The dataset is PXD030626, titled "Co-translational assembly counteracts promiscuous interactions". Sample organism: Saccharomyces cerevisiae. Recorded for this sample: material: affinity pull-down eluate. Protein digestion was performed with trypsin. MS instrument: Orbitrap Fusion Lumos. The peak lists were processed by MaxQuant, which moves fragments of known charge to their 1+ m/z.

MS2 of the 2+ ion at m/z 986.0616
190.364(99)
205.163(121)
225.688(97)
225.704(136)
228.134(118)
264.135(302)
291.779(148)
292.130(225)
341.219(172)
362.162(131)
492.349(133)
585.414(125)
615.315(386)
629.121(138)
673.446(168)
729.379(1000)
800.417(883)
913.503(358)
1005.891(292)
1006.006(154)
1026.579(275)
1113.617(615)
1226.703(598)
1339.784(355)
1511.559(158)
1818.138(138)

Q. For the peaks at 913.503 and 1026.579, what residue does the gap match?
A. That is a gap of 113.076, so it matches leucine or isoleucine (L/I) (residue mass 113.084).

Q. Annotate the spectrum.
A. internal LN 228.134; a2 264.135; b2 292.130; internal LNL 341.219; b5-NH3 615.315; y6 729.379; y7 800.417; y8 913.503; y9 1026.579; y10 1113.617; y11 1226.703

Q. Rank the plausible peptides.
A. QYLNLLLSLIAPENELK (firm, 99%)